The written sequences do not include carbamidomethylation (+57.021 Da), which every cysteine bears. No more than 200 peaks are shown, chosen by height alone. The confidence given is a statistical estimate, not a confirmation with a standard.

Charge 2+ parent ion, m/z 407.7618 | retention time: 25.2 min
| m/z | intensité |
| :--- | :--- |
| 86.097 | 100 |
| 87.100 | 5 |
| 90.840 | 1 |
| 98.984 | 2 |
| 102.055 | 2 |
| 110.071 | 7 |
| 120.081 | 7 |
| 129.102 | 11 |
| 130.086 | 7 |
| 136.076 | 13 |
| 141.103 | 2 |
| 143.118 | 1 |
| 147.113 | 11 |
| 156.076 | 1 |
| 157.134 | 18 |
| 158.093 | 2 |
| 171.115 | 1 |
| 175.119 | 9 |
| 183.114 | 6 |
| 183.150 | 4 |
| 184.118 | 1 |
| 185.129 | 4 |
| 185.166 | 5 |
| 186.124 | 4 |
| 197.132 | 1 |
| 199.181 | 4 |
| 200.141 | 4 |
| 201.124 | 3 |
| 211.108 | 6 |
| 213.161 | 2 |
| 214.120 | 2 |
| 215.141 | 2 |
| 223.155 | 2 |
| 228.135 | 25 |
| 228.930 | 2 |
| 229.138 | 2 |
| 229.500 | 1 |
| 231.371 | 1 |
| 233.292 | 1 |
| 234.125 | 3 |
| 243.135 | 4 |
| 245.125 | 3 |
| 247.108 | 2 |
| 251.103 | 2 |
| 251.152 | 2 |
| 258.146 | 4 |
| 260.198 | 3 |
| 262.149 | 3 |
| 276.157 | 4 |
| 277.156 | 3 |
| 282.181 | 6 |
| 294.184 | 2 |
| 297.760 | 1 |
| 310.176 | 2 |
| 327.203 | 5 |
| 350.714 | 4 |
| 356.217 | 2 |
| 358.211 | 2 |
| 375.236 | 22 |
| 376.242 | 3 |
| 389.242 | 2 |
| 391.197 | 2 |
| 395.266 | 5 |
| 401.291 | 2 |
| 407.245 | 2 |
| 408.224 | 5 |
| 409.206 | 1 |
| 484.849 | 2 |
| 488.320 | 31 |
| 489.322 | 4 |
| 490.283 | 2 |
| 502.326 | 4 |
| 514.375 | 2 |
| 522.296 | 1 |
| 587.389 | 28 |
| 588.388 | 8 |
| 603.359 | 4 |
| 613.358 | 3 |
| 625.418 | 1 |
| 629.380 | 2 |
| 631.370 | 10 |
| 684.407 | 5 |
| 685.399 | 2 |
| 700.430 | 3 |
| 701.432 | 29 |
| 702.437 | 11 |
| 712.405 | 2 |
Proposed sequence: INVILSR
Confidence: 0.99
Precursor mass error: +2.2 ppm; Intensity explained: 61%
Peaks accounted for: 86.097 immonium L/I, 488.320 y4+, 701.432 y6+, 587.389 y5+, 228.135 b2+, 375.236 y3+, 702.437 y6+ isotope, 175.119 y1+, 588.388 y5+ isotope, 211.108 b2-NH3+, 183.114 internal-LS-H2O, 327.203 b3+, 185.166 internal-VI-CO, 684.407 y6-NH3+, 87.100 immonium L/I isotope, 186.124 internal-NV-CO, 489.322 y4+ isotope, 200.141 a2+, 262.149 y2+, 245.125 y2-NH3+, 376.242 y3+ isotope, 201.124 internal-LS, 358.211 y3-NH3+, 213.161 internal-VI, 214.120 internal-NV, 158.093 y1-NH3+, 310.176 b3-NH3+, 229.138 b2+ isotope, 184.118 internal-LS-H2O isotope

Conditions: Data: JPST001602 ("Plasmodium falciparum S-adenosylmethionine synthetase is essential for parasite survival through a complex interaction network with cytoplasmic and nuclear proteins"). Sample details: organism: Plasmodium falciparum; strain: NF54; extract: streptavidin pull-down of biotinylated proteins; method: nanoLC-MS/MS Orbitrap Exploris 480 DDA positive mode. The proteins had been digested by trypsin. The fragmentation method was HCD.